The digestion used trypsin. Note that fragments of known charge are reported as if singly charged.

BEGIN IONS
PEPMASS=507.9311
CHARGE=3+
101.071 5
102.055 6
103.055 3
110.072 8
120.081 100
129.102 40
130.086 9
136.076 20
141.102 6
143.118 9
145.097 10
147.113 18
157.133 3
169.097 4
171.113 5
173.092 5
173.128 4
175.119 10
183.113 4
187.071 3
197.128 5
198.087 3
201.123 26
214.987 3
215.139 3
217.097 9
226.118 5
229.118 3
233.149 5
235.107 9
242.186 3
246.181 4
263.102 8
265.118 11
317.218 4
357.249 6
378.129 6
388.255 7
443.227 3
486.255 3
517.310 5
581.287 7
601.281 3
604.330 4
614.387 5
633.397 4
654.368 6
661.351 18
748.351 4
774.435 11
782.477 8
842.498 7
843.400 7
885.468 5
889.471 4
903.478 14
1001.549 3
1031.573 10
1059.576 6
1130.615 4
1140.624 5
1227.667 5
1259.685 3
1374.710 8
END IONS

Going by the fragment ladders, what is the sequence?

The precursor sits at m/z 507.9311 with charge 3+, so the neutral mass is 1520.771 Da.

Take water plus a proton (19.018) as the start and read the y series from the C-terminus:
y1 147.113: +128.095 = K
y2 246.181: +99.068 = V
y3 317.218: +71.037 = A
y4 388.255: +71.037 = A
y6 604.330: +216.075 = a gap that fits D + T, or E + S (order open)
y7 661.351: +57.021 = G
y8 774.435: +113.084 = L/I
y9 903.478: +129.043 = E
y10 1031.573: +128.095 = K
y12 1259.685: +228.112 = a gap that fits D + L/I, or E + V, or M + P (order open)
y13 1374.710: +115.025 = D
Last y -> MH+ (whole peptide): 147.07 = F

Stepping through the b ions from the N-terminus, beginning from a proton (1.007):
b2 263.102: +262.095 = a gap that fits D + F, or M + M (order open)
b3 378.129: +115.027 = D
b(n) 748.351: +370.222 = a gap, left open

Between the cleavages of b 378.129 and y 1031.573, by the precursor mass: 113.08 = L/I

Result: FDDLKELG<216.075>AAVK, incomplete where a mass is shown. Mass does not tell L from I, so L stands for either.

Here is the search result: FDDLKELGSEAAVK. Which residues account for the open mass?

216.075: SE, 216.075 by calculation
Whole peptide: calculated 1520.772 Da, measured 1520.771.

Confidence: high
Ion assignments:
* 102.055 = imm. E
* 120.081 = imm. F
* 129.102 = y1-H2O
* 130.086 = y1-NH3
* 143.118 = LG-CO internal
* 147.113 = y1
* 171.113 = LG internal
* 201.123 = DL-CO internal
* 229.118 = DL internal
* 235.107 = a2
* 242.186 = LK internal
* 246.181 = y2
* 263.102 = b2
* 317.218 = y3
* 378.129 = b3
* 388.255 = y4
* 486.255 = DLKE internal
* 604.330 = y6
* 661.351 = y7
* 748.351 = b6
* 774.435 = y8
* 885.468 = y9-H2O
* 903.478 = y9
* 1031.573 = y10
* 1259.685 = y12
* 1374.710 = y13